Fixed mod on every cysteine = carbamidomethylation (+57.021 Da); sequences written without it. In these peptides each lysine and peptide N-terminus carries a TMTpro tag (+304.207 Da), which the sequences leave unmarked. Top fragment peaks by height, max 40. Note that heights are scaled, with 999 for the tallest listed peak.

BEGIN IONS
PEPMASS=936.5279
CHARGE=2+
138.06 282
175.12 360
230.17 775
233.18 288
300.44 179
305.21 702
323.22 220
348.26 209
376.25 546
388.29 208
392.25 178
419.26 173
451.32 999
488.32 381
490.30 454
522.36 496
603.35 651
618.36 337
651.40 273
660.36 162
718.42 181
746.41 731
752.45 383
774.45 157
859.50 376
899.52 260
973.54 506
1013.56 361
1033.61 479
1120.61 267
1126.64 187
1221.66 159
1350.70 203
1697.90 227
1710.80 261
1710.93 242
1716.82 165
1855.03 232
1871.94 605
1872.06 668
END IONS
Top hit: ANQQLNFTEAK (0.99)
Mass error: +0.8 ppm; Bonds covered: 10 of 10; Source protein: Lymphatic vessel endothelial hyaluronic acid receptor 1 (LYVE1, Q9Y5Y7); Location: 48-58; Precursor neutral mass: 1871.041 Da
Explained peaks: 451.32 [y_1] | 746.41 [b_4] | 305.21 [intact tag] | 1872.06 [prec] | 376.25 [b_1] | 973.54 [b_6] | 522.36 [y_2] | 490.30 [b_2] | 752.45 [y_4] | 859.50 [b_5] | 1013.56 [y_6] | 618.36 [b_3] | 651.40 [y_3] | 1120.61 [b_7] | 899.52 [y_5] | 348.26 [a_1] | 1350.70 [b_9] | 1126.64 [y_7] | 718.42 [a_4] | 1221.66 [b_8]

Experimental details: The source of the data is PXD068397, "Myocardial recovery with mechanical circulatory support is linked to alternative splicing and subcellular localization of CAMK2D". Species: Homo sapiens. The protease here was trypsin. The mass spectrometer used for acquisition was Q Exactive HF-X. The peak lists were processed by MaxQuant, which moves fragments of known charge to their 1+ m/z.